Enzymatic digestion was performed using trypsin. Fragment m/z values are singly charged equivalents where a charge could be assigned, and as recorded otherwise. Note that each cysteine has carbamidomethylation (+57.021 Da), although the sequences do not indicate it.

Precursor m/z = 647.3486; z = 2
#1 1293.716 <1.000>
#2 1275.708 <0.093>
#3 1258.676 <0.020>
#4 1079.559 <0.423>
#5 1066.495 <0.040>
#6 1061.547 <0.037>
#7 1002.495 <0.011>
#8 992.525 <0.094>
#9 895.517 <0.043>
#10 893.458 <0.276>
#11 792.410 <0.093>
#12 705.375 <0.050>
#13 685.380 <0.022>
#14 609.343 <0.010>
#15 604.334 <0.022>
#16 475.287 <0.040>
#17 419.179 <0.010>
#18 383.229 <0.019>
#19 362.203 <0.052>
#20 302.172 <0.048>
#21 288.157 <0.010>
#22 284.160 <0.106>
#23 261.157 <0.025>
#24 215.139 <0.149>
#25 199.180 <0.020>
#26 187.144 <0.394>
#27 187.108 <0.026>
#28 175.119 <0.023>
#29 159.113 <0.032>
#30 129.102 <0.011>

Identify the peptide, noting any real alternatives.
TLSVTSTELTNK - near certain

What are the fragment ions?
1079.559 y10 | 187.144 a2 | 893.458 y8 | 215.139 b2 | 284.160 b3-18 | 992.525 y9 | 792.410 y7 | 362.203 y3 | 705.375 y6 | 302.172 b3 | 475.287 y4 | 1061.547 y10-18 | 159.113 int(SV-28) | 187.108 int(SV) | 261.157 y2 | 604.334 y5 | 383.229 b4-18 | 129.102 y1-18 | 419.179 int(TSTE) | 288.157 int(SVT)